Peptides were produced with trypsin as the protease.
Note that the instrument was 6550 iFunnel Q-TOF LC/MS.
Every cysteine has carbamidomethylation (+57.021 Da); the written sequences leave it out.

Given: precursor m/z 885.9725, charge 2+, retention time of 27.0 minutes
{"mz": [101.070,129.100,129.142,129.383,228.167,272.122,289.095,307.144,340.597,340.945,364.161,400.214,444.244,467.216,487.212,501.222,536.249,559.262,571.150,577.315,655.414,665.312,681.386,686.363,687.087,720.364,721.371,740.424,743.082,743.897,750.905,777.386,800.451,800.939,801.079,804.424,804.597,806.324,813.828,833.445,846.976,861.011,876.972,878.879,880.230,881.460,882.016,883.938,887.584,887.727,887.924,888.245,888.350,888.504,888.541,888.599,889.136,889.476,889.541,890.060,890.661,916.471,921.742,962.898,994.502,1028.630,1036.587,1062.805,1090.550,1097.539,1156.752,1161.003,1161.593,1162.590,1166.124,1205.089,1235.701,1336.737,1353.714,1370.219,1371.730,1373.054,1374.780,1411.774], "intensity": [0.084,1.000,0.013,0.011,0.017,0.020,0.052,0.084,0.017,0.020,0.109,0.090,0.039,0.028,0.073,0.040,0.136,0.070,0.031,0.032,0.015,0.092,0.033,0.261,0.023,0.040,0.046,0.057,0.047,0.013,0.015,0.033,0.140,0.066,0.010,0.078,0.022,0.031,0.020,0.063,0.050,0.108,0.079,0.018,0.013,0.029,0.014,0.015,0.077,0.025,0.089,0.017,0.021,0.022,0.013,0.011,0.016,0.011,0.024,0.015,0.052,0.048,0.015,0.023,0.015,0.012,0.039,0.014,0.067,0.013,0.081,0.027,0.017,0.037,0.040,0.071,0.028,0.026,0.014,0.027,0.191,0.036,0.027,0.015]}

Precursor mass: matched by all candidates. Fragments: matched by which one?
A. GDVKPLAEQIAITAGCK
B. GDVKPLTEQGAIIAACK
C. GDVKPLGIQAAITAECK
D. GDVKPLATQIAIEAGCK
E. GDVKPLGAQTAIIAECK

A fits best.

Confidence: very high
Annotation: y2 = 307.144, y3 = 364.161, y5 = 536.249, y7 = 720.364, y8 = 833.445, y10 = 1090.550, y11 = 1161.593, y13 = 1371.730, y13²⁺ = 686.363, b3 = 272.122, b4 = 400.214, b7 = 681.386, b12 = 1235.701, b13 = 1336.737, y1-H2O = 129.100, y13-H2O = 1353.714, prec-H2O²⁺ = 876.972, internal AGC = 289.095, immonium Q = 101.070